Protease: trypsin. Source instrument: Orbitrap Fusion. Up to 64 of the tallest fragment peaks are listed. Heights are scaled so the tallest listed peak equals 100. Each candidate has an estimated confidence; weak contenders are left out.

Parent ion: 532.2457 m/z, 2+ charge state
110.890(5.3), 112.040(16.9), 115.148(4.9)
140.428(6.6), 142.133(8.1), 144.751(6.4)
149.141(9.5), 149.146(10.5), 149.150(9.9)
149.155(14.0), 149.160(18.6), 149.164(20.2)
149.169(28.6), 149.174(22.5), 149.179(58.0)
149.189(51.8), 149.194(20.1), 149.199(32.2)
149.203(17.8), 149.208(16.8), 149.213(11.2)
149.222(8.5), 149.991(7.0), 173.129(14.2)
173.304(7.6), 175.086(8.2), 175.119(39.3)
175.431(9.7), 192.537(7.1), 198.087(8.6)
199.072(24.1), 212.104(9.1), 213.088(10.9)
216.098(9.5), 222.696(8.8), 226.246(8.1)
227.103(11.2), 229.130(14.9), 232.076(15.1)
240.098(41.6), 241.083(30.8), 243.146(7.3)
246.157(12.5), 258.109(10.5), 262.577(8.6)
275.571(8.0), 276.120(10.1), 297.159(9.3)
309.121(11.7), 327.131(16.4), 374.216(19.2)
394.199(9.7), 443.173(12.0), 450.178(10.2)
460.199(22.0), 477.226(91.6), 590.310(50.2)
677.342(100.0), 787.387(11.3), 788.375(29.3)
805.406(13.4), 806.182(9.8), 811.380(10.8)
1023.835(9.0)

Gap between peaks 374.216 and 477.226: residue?
Spacing 103.010 -> cysteine (C), residue mass 103.009.

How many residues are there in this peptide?
9 amino acid residues.

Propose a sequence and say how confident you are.
(ac)-SEQSICQAR (99%)

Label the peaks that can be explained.
175.119 y1+, 229.130 y2-NH3+, 241.083 b2-H2O+, 246.157 y2+, 374.216 y3+, 394.199 y7-H2O++, 460.199 y4-NH3+, 477.226 y4+, 590.310 y5+, 677.342 y6+, 787.387 y7-H2O+, 788.375 y7-NH3+, 805.406 y7+

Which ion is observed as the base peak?
Assignment for m/z 677.342: y6+, i.e. the last 6 residues (SICQAR), charge 1+.

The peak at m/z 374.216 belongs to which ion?
It is y3+ at m/z 374.216: the last 3 residues (QAR), charge 1+.

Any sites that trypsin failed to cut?
Zero.